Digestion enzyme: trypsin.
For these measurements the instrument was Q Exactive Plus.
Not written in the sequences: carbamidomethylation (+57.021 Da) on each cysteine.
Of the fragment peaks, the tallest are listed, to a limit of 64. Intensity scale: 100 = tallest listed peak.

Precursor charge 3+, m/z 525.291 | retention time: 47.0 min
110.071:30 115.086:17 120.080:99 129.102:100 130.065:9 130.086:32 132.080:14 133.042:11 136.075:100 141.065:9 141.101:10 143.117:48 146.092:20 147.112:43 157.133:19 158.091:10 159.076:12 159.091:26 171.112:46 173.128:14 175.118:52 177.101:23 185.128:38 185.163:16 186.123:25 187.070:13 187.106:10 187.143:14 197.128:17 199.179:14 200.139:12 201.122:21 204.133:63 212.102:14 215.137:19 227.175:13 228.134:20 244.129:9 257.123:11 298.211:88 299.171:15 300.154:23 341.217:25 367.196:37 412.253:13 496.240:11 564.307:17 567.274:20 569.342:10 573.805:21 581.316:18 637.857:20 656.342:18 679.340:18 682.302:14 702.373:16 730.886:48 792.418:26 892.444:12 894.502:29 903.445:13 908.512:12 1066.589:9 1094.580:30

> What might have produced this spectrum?
LGELLRPLN[+0.9840]AEYGK - 0.99

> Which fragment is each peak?
136.075 [Y immonium] | 129.102 [y1-18] | 204.133 [y2] | 143.117 [a2] | 730.886 [y13^2+] | 171.112 [b2] | 147.112 [y1] | 367.196 [y3] | 130.086 [y1-17] | 186.123 [y2-18] | 300.154 [b3] | 637.857 [y11^2+] | 567.274 [y5] | 581.316 [y10^2+] | 702.373 [y12^2+] | 682.302 [y6] | 892.444 [y8] | 496.240 [y4] | 187.106 [y2-17]